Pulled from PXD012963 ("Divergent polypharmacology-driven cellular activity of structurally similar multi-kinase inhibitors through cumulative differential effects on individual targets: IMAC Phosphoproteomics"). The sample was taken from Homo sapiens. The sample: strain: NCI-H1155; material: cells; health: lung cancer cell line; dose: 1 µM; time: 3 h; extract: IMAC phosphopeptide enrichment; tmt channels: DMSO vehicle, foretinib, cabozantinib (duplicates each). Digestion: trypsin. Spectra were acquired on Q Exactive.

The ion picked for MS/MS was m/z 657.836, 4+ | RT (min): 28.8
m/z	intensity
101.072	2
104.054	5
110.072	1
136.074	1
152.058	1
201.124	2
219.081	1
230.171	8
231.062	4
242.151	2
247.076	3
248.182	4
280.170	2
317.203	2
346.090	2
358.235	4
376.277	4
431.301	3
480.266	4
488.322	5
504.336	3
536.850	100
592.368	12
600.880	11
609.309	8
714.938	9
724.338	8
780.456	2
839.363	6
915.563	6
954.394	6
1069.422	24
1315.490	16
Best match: [+229.1629]-SYEDDDDMDLQPNK[+229.1629]QK[+229.1629] [confident, 99%]
PTMs: a TMT 6/10/11-plex tag on the N-terminus, a TMT 6/10/11-plex tag on K14 and a TMT 6/10/11-plex tag on K16
Formula: C103[13C]12H181N24[15N]3O40S
Theoretical neutral mass: 2627.2993 Da
Source protein: Mini-chromosome maintenance complex-binding protein (MCMBP, Q9BTE3)
Protein positions: 167-182
Measured neutral mass: 2627.315 Da
Order not fixed by the main ion series: none
Assigned peaks:
* 536.850 = y5^2
* 1069.422 = b7
* 1315.490 = b9
* 592.368 = y6-NH3^2
* 600.880 = y6^2
* 714.938 = y8^2
* 609.309 = b3
* 230.171 = tag ion
* 724.338 = b4
* 954.394 = b6
* 839.363 = b5
* 104.054 = immonium M
* 488.322 = y4^2
* 358.235 = y5^3
* 376.277 = y1
* 480.266 = b2
* 231.062 = int. DD
* 431.301 = y3^2
* 504.336 = y2
* 247.076 = int. DM
* 780.456 = y9^2
* 346.090 = int. DDD
* 101.072 = immonium Q
* 317.203 = b1
* 242.151 = int. LQ
* 136.074 = immonium Y
* 219.081 = int. DM-CO